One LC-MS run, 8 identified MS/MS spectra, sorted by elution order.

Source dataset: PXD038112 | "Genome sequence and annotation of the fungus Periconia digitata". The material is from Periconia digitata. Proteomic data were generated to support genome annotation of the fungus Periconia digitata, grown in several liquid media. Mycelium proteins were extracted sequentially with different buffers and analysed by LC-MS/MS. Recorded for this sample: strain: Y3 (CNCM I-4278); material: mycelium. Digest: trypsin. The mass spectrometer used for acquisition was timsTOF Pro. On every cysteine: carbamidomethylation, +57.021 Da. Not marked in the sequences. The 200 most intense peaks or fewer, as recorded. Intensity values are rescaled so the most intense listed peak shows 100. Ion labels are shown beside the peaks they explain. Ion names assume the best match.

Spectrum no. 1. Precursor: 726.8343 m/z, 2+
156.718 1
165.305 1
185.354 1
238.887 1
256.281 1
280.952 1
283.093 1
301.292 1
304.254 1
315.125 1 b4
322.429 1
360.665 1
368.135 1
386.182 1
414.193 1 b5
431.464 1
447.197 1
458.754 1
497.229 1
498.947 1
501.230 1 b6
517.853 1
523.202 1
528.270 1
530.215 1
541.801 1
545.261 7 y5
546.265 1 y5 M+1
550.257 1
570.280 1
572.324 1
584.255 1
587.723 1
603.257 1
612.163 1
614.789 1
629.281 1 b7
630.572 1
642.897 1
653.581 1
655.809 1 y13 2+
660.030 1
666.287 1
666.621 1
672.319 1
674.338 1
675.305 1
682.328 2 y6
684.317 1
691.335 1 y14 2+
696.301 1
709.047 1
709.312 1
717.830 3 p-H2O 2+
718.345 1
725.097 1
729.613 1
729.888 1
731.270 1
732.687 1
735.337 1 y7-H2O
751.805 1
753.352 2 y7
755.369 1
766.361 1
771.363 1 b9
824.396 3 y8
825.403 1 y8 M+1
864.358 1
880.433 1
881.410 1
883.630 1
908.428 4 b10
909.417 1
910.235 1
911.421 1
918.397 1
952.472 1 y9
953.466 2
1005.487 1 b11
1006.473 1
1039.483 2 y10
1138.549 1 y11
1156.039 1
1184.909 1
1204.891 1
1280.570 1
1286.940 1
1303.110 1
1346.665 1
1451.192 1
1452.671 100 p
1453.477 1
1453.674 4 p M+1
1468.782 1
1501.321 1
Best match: AAGDVSQAAHPEGSR
Probability correct: 0.90
Formula: C58H93N21O23; Theoretical neutral mass: 1451.6753 Da; Taxon: Periconia digitata; Precursor neutral mass: 1451.654 Da; Stretches of unproven order: G3-D4, E12-R15

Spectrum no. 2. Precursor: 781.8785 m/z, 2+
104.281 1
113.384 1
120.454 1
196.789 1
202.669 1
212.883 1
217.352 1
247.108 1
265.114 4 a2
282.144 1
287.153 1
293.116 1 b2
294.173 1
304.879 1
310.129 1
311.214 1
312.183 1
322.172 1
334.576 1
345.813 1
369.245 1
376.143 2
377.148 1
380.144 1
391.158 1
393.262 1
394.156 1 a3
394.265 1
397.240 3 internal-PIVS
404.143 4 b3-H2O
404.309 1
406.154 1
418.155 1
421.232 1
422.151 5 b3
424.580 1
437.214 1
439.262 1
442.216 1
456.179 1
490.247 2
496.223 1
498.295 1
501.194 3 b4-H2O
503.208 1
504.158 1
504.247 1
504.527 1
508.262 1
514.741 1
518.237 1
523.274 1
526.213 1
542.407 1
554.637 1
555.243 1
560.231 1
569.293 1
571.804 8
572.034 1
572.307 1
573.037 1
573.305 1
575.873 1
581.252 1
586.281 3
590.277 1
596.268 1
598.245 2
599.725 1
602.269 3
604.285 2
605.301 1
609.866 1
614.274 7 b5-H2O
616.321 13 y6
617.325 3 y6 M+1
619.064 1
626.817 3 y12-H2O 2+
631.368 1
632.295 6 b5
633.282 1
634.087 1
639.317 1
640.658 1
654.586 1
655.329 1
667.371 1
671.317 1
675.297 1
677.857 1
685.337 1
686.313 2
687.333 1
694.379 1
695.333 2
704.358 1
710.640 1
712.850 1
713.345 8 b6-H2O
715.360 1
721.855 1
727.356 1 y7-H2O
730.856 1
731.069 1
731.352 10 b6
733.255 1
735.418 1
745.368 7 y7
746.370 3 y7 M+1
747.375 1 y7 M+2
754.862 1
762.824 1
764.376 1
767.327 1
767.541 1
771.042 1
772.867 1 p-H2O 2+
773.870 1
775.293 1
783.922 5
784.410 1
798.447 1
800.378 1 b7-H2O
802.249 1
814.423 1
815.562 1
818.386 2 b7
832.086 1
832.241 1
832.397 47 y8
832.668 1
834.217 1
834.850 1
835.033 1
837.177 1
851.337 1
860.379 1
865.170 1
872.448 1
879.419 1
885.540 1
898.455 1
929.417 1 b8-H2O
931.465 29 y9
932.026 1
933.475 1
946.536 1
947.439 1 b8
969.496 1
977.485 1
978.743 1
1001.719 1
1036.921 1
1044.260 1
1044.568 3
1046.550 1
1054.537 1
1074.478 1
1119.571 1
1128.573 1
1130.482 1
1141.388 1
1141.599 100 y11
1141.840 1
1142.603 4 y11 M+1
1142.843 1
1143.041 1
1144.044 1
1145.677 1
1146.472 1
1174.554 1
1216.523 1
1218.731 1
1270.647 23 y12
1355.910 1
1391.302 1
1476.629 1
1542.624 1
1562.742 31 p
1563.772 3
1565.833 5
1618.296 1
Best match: EYEPIVSEPAETAK
Probability correct: 0.99
Formula: C69H107N15O26; Theoretical neutral mass: 1561.7512 Da; Taxon: Periconia digitata; Precursor neutral mass: 1561.742 Da; Stretches of unproven order: E1-Y2, P4-I5, P9-K14

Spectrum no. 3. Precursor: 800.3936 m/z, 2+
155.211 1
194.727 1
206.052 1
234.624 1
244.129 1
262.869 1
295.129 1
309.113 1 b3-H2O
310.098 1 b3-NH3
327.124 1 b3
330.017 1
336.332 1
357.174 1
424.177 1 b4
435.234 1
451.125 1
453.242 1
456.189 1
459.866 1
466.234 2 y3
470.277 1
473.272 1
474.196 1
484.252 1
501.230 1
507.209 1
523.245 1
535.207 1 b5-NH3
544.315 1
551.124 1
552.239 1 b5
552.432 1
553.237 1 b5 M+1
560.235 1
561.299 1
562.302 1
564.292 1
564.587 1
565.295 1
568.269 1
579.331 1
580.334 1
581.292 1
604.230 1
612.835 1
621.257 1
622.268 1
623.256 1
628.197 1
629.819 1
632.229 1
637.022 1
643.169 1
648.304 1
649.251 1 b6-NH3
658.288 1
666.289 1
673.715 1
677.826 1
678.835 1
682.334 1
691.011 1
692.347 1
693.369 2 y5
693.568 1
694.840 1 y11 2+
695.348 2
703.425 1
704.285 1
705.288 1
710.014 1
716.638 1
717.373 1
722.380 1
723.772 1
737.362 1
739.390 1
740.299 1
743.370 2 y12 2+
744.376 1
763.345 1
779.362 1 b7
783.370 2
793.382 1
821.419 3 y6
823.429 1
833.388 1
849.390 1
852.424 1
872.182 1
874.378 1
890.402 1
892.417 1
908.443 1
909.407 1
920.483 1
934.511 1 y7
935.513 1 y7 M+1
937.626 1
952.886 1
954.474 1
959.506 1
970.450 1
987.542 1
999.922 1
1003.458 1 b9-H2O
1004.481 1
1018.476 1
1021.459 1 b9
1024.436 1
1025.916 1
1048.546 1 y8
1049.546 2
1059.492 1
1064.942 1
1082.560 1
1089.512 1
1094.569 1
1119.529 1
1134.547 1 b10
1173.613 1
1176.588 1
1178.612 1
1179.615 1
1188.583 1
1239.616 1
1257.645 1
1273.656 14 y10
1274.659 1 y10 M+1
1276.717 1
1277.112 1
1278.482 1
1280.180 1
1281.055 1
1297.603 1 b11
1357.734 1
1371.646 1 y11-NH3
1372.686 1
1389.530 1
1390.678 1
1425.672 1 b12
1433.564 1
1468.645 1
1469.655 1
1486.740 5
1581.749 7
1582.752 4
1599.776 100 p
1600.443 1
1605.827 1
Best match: NPDPQNIQNIYQR
Probability correct: 0.90
Formula: C68H106N22O23; Theoretical neutral mass: 1598.7801 Da; Taxon: Periconia digitata; Precursor neutral mass: 1598.773 Da; Stretches of unproven order: none

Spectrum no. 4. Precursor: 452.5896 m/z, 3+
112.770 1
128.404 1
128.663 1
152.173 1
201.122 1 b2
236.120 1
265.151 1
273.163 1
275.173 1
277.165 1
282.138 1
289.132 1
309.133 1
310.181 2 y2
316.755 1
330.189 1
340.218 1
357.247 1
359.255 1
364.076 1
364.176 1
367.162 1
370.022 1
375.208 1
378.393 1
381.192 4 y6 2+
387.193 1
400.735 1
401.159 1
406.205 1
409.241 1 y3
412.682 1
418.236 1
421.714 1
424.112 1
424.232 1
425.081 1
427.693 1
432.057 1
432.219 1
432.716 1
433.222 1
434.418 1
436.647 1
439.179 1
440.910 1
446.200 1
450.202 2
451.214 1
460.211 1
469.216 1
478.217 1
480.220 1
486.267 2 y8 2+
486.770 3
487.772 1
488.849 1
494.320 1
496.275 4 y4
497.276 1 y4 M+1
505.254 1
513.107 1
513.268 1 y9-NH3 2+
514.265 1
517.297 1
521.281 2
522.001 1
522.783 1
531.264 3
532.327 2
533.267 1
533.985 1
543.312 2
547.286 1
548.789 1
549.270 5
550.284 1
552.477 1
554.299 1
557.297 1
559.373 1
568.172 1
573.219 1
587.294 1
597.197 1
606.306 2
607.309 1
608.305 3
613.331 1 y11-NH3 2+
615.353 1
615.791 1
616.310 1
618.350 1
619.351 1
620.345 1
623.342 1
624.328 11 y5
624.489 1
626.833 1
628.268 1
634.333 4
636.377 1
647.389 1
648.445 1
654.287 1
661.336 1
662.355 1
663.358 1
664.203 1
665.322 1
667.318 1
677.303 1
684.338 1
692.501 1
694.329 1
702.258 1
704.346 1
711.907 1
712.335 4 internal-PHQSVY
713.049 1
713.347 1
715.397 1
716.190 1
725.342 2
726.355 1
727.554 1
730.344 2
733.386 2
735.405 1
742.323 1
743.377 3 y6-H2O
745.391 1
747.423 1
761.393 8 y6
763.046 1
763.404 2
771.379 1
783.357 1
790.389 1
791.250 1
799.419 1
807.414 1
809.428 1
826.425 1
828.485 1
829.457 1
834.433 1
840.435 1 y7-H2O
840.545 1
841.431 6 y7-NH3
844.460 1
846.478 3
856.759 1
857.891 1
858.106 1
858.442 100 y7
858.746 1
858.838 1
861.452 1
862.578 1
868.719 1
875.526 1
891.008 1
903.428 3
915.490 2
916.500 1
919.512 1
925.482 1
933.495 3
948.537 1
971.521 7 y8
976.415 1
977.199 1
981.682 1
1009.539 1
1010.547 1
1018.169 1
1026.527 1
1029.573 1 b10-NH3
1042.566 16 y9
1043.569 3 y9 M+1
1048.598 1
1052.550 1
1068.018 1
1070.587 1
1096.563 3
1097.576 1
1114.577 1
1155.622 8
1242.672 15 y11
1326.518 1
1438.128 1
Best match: LSLALPHQSVYK
Probability correct: 0.99
Formula: C63H102N16O17; Theoretical neutral mass: 1354.7609 Da; Taxon: Periconia digitata; Precursor neutral mass: 1354.747 Da; Stretches of unproven order: Y11-K12

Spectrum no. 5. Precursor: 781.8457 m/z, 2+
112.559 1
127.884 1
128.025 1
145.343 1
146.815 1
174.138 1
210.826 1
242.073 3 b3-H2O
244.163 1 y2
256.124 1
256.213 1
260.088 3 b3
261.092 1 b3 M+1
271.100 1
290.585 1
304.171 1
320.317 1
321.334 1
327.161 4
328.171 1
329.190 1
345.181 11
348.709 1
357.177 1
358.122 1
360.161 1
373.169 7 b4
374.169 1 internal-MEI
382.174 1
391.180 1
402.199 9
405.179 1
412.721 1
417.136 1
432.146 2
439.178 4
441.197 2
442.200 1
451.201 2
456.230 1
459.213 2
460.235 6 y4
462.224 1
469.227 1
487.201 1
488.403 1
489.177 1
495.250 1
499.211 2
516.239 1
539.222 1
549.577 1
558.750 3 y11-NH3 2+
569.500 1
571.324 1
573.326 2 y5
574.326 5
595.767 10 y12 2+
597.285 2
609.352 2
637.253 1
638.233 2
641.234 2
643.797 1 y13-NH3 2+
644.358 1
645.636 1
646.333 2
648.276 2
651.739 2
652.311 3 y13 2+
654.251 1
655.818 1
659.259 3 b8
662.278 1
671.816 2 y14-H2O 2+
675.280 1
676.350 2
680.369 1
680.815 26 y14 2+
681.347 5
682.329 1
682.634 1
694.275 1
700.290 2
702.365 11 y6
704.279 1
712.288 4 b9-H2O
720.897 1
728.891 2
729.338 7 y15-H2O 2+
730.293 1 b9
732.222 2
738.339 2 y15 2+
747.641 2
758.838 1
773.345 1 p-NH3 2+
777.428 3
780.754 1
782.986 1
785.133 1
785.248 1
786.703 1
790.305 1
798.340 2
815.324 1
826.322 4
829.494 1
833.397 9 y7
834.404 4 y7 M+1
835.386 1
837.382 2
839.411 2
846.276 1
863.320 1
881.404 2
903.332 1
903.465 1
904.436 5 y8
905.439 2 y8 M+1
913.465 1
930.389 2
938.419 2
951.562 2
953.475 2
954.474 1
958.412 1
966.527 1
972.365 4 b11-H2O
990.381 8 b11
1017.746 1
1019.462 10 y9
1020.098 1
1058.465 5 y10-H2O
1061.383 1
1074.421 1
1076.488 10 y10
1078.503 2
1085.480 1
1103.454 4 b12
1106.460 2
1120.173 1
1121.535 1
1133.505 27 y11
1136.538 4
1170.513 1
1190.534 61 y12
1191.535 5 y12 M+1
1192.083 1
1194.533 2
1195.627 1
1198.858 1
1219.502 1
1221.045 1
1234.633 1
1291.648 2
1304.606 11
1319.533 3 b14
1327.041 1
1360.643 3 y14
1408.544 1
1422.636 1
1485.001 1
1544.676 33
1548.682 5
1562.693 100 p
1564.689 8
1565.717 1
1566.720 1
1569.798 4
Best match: SDGLGGGDAMEIDTPK
Probability correct: 0.99
Formula: C63H103N17O27S; Theoretical neutral mass: 1561.6930 Da; Taxon: Periconia digitata; Precursor neutral mass: 1561.677 Da; Stretches of unproven order: D13-T14, P15-K16

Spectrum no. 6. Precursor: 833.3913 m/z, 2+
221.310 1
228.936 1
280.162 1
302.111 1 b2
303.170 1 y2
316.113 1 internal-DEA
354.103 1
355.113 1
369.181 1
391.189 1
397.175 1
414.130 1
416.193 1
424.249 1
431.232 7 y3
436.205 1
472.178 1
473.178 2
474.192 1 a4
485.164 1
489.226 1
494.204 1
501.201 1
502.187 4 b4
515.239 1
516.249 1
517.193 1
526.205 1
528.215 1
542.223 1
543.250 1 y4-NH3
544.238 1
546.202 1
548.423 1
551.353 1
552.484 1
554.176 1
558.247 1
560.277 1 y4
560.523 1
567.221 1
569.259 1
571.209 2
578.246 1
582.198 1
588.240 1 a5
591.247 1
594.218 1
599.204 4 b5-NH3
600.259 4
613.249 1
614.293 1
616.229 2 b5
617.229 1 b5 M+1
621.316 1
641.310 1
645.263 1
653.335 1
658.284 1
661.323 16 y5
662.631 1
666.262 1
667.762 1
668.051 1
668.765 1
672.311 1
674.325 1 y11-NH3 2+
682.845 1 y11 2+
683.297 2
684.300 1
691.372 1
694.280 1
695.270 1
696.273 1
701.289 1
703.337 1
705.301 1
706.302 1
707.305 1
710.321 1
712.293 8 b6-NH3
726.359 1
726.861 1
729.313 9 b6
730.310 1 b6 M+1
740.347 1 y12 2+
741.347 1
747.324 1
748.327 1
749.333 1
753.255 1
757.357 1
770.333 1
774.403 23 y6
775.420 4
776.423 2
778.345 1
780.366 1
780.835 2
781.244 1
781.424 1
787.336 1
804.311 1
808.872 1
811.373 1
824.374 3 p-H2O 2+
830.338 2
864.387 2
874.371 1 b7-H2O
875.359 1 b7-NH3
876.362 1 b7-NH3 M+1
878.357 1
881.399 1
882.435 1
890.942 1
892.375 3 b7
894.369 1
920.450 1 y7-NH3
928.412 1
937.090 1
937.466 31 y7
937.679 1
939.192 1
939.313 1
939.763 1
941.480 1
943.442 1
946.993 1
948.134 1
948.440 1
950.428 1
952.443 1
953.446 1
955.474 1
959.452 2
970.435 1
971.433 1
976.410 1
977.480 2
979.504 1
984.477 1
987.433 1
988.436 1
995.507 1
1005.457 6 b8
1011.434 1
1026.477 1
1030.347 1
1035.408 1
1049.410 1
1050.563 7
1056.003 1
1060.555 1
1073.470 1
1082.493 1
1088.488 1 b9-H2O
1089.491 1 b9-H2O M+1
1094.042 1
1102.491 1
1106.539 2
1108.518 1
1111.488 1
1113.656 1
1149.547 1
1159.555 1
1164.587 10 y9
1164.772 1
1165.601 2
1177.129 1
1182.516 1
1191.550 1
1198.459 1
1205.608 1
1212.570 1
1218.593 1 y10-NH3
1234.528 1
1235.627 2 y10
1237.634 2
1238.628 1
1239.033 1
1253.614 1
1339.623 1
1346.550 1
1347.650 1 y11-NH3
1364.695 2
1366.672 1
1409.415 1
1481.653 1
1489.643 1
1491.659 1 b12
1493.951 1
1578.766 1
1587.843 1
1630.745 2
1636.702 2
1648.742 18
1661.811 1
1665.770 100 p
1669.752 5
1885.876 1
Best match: WDEANLYLTEQQR
Probability correct: 0.99
Formula: C73H108N20O25; Theoretical neutral mass: 1664.7794 Da; Taxon: Periconia digitata; Precursor neutral mass: 1664.768 Da; Stretches of unproven order: none

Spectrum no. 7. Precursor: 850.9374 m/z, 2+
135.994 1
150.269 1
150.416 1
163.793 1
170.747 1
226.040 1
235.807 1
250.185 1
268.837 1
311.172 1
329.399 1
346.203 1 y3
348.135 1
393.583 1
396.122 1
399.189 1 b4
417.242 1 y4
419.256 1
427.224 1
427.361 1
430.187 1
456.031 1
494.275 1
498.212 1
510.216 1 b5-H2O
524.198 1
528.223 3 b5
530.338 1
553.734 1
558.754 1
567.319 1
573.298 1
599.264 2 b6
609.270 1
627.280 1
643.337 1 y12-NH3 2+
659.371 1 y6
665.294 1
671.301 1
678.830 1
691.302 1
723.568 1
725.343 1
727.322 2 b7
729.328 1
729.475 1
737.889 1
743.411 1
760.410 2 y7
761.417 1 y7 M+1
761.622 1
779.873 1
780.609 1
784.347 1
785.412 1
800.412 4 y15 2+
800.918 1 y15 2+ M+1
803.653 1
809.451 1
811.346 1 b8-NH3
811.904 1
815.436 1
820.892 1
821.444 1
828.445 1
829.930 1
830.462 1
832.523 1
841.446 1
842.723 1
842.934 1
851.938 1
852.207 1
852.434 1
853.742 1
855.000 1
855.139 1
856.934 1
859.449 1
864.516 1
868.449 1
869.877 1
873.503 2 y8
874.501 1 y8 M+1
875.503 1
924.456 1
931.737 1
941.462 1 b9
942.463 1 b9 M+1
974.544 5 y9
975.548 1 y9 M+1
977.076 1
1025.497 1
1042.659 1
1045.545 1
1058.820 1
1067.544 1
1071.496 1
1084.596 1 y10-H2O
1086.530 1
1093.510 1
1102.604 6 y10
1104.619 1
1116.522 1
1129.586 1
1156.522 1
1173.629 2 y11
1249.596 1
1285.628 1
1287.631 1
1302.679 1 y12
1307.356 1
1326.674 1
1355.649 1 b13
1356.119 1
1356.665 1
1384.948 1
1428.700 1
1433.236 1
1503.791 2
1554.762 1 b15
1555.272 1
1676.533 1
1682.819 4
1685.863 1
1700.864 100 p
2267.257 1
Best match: TPAEEAQTLTELAAQK
Probability correct: 0.99
Formula: C72H121N19O28; Theoretical neutral mass: 1699.8628 Da; Taxon: Periconia digitata; Precursor neutral mass: 1699.860 Da; Stretches of unproven order: P2-E4, E11-L12, A14-Q15

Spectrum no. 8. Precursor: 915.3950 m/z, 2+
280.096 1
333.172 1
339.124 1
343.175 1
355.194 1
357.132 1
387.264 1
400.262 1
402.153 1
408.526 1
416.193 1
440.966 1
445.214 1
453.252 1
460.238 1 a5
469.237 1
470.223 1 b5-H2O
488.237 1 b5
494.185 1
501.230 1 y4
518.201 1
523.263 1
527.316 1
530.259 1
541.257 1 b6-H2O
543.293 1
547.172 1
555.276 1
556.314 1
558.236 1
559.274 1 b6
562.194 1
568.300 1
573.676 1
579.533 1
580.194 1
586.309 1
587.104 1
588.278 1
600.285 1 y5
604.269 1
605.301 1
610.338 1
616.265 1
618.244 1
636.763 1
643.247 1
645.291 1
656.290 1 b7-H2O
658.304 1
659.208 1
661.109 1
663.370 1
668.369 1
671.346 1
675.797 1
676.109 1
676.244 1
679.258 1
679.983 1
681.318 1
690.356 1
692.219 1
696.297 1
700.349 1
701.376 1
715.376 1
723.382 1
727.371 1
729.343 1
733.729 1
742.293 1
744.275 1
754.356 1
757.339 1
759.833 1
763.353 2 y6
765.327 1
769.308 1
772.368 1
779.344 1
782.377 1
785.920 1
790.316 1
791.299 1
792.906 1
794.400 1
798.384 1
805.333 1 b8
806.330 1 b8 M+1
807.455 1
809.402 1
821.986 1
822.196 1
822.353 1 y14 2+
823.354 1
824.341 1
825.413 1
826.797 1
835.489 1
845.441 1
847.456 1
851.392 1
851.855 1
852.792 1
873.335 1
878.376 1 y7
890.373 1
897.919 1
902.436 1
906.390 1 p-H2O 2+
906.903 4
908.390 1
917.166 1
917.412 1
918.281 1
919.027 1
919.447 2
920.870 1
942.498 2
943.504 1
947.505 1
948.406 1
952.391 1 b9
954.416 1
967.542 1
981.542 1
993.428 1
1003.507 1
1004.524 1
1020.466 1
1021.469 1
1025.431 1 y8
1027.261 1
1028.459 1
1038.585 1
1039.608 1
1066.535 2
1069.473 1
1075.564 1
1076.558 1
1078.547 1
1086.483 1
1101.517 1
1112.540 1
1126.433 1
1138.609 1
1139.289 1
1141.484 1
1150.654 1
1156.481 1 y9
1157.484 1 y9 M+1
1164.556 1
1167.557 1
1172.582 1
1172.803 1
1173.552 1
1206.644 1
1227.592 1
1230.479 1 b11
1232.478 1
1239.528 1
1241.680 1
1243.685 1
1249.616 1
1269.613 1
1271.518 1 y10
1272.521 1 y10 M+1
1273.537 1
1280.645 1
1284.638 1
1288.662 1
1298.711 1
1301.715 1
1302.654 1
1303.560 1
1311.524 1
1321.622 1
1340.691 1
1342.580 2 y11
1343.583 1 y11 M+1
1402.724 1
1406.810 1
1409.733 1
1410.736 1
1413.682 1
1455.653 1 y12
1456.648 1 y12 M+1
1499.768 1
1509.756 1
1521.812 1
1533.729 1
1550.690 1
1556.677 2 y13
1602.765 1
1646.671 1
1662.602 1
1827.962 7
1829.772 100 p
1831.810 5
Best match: GESTLADMFDYVCHGK
Probability correct: 0.90
Formula: C78H116N20O27S2; Theoretical neutral mass: 1828.7760 Da; Taxon: Periconia digitata; Precursor neutral mass: 1828.775 Da; Stretches of unproven order: G1-E2, C13-K16
Another precursor seems to contribute: VDVLVNNAGVFLGGPNSR/2 at m/z 914.48, with b10 981.542, b12 1241.680, b13 1298.711, y13 1302.654